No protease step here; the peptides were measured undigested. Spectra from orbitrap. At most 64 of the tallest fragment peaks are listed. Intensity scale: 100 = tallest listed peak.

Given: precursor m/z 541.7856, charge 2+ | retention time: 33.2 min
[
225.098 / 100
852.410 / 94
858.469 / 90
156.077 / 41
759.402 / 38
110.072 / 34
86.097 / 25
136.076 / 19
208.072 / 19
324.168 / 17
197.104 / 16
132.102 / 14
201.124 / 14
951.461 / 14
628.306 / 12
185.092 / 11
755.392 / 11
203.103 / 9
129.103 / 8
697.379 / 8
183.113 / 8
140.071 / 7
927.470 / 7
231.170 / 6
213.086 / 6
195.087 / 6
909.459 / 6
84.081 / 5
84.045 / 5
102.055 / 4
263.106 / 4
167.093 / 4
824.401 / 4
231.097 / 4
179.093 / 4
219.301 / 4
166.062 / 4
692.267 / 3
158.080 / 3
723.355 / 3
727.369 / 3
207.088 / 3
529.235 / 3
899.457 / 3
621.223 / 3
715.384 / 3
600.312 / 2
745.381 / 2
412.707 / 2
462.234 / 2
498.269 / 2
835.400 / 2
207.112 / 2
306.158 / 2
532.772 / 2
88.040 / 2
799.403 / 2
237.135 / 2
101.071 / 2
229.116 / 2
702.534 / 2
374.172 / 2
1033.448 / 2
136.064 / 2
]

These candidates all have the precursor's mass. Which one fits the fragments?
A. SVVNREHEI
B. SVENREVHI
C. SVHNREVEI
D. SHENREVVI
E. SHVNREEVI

Answer: E
The counts of b and y ions that match are 3 for A, 3 for B, 6 for C, 7 for D and 9 for E.

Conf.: confident
Interpreted peaks:
E-H2O immonium: 84.045
L/I immonium: 86.097
E immonium: 102.055
H immonium: 110.072
y_1: 132.102
a_2: 197.104
internal EV-CO: 201.124
b_2-H2O: 207.088
b_2: 225.098
internal EV: 229.116
y_2: 231.170
internal HV: 237.135
b_3-H2O: 306.158
b_3: 324.168
y_8++: 498.269
internal NREE: 529.235
b_6: 723.355
y_6: 759.402
y_7: 858.469
b_8: 951.461